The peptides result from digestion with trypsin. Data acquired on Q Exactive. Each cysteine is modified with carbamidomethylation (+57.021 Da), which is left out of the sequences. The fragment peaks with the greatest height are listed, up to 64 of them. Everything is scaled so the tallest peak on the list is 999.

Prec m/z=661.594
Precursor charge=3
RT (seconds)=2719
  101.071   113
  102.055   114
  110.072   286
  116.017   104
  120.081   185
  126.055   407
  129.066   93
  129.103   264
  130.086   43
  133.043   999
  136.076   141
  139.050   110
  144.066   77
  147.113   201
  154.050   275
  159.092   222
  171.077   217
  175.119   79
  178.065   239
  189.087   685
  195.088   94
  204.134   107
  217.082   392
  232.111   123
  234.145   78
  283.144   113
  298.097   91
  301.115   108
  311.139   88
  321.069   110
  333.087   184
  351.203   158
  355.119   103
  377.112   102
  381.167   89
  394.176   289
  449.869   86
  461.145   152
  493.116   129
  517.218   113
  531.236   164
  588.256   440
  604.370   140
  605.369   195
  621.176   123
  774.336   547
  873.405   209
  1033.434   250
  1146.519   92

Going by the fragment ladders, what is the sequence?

The precursor is at m/z 661.594, its charge is 3+, and its neutral mass is 1981.760 Da.

Reading from the C-terminal end, the y series starts at water plus a proton (19.018):
y1 147.113: +128.095 = K
y2 234.145: +87.032 = S
y3 394.176: +160.031 = C(+57.02)
y4 531.236: +137.060 = H
y5 588.256: +57.020 = G
y6 774.336: +186.080 = W
y7 873.405: +99.069 = V
y8 1033.434: +160.029 = C(+57.02)
y9 1146.519: +113.085 = L/I
MH+ - last y ion: 836.25 = a gap of unknown composition

Reading from the N-terminal end, the b series starts at a proton (1.007):
b2 217.082: +216.075 = possibly D + T, or E + S (order not shown)
b3 377.112: +160.030 = C(+57.02)

Between the cleavages of b 377.112 and y 1146.519, by the precursor mass: 460.14 = a gap of unknown composition

Together the steps give [216.075]C[460.14]LCVWGHCSK, with each open stretch written as its mass. L is written for L/I.

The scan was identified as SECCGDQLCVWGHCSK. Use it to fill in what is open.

216.075: SE, 216.075 by calculation
460.14: C[Carbamidomethyl]GDQ, 460.138 by calculation
The whole peptide comes to 1981.754 Da, against 1981.760 measured.

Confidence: 0.99
Fragment matches: Q immonium (101.071), E immonium (102.055), H immonium (110.072), y1-H2O (129.103), y1-NH3 (130.086), C(cam) immonium (133.043), y1 (147.113), W immonium (159.092), a2 (189.087), internal-GH (195.088), b2 (217.082), y2 (234.145), internal-HC (298.097), internal-GDQ (301.115), internal-CC (321.069), internal-CGD (333.087), internal-GHC (355.119), b3 (377.112), internal-WGH (381.167), y3 (394.176), internal-CGDQ (461.145), internal-CCGD (493.116), y8 2+ (517.218), y4 (531.236), y5 (588.256), y6 (774.336), y7 (873.405), y8 (1033.434), y9 (1146.519)